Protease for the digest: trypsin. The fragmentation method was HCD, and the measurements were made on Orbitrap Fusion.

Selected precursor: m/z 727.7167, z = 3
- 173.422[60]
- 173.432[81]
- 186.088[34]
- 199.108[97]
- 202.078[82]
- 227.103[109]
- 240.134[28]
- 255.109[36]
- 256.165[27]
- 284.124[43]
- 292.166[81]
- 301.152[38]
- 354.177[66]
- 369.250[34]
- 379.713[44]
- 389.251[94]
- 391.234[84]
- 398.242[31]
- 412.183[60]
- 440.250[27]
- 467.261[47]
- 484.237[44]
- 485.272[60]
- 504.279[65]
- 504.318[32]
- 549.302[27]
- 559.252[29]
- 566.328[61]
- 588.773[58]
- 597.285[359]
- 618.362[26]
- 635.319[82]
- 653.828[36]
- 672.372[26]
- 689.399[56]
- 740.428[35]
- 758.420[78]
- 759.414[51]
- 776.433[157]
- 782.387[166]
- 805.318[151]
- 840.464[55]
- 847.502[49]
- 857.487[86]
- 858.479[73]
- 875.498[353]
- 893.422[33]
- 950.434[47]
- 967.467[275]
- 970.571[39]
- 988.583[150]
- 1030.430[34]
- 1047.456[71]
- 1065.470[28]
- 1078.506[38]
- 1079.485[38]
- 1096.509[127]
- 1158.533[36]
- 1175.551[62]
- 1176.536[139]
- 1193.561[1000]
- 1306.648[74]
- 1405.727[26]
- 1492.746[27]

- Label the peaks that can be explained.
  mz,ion
389.251,y3 +NKK
504.279,y4 +D
635.319,y5 +M
782.387,y6 +F
967.467,y8 +GQ
484.237,y8(2+)
1096.509,y9 +E
1193.561,y10 +P
597.285,y10(2+)
1306.648,y11 +I
653.828,y11(2+)
1405.727,y12 +V
1492.746,y13 +S
292.166,b2 +YK
391.234,b3 +V
504.318,b4 +L
618.362,b5 +N
689.399,b6 +A
776.433,b7 +S
875.498,b8 +V
988.583,b9 +I
893.422,y7-NH3
950.434,y8-NH3
1078.506,y9-H2O
1079.485,y9-NH3
1175.551,y10-H2O
1176.536,y10-NH3
588.773,y10-NH3(2+)
672.372,b6-NH3
758.420,b7-H2O
379.713,b7-H2O(2+)
857.487,b8-H2O
858.479,b8-NH3
970.571,b9-H2O
847.502,a8
186.088,internal NA
199.108,internal PE-CO
227.103,internal PE
284.124,internal PEG
398.242,internal VLNA
412.183,internal PEGQ
559.252,internal PEGQF

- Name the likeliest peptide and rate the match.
  YKVLNASVIPEGQFMDNKK
Reliability: very strong, 99%